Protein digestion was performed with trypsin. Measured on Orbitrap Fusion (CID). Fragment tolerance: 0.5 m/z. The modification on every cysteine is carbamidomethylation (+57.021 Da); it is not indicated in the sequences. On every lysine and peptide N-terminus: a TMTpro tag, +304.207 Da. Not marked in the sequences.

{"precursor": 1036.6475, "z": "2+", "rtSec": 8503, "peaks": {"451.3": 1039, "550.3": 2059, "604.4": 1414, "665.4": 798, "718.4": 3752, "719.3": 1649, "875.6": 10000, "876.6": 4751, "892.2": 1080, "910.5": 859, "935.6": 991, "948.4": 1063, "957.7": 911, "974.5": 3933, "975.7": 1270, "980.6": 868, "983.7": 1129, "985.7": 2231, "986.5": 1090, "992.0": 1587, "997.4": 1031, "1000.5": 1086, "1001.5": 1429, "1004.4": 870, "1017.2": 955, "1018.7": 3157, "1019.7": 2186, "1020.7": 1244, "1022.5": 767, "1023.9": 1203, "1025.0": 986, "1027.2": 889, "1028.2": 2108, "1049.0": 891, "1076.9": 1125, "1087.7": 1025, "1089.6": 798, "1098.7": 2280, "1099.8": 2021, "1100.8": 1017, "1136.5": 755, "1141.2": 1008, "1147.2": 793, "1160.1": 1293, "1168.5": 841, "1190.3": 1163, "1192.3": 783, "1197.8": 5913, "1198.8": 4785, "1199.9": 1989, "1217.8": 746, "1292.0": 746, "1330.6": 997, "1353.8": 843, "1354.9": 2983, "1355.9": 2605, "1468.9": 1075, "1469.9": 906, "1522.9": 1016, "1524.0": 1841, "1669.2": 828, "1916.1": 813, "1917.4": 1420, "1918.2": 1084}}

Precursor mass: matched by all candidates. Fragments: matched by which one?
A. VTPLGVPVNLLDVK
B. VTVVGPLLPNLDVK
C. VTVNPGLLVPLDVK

Answer: C
The b and y ion matches total 5 for A, 8 for B and 15 for C.

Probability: 99%
Assignments: 451.3 is y1, 550.3 is y2, 665.4 is y3, 875.6 is y5, 974.5 is y6, 1087.7 is y7, 1354.9 is y10, 1468.9 is y11, 1669.2 is y13, 604.4 is b3, 718.4 is b4, 985.7 is b7, 1098.7 is b8, 1197.8 is b9, 1522.9 is b12, 719.3 is b4 iso1, 876.6 is y5 iso1, 975.7 is y6 iso1, 986.5 is b7 iso1, 1198.8 is b9 iso1, 1355.9 is y10 iso1, 1469.9 is y11 iso1